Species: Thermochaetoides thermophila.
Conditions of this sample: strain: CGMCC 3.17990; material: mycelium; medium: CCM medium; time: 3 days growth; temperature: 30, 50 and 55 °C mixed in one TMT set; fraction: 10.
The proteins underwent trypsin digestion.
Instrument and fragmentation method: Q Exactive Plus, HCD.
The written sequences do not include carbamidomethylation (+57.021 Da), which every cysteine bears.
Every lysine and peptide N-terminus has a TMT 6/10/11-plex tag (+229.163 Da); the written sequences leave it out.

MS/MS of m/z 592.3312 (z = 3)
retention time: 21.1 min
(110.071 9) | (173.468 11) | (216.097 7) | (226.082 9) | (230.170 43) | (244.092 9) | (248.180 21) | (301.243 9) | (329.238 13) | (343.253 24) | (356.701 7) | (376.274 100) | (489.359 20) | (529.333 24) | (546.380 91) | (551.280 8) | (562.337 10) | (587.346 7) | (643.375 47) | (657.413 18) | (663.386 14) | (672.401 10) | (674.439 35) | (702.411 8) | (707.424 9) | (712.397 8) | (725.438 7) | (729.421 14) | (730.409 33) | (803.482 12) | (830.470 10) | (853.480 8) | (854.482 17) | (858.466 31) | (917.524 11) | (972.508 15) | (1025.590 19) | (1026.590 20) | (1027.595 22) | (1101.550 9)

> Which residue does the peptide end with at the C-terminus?
Lysine [K].

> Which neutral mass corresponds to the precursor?
In daltons, 1773.972, from (m/z − 1.00728) × 3.

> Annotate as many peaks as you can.
y1	376.274
y2	489.359
y3	546.380
y4	674.439
y5	803.482
y6	917.524
b1	343.253
b2	529.333
b3	643.375
b4	730.409
b5	858.466
b6	972.508
b7	1101.550
y4-NH3	657.413
b4-H2O	712.397
a4	702.411
a5	830.470
internal SQ	216.097
internal NE-H2O	226.082
internal NE	244.092
cleaved tag	230.170

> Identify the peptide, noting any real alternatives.
IWNSQNEQGIK [high]

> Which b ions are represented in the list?
b1, b2, b3, b4, b5, b6 and b7.

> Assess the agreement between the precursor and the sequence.
Theoretical m/z 592.3333; mass error -3.5 ppm.

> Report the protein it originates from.
Protein CSN12 homolog (CTHT_0056910, G0SCE3, Chaetomium thermophilum), residues 39 to 49.

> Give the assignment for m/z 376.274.
Identity of m/z 376.274: y1 - the last residue (K), charge 1+.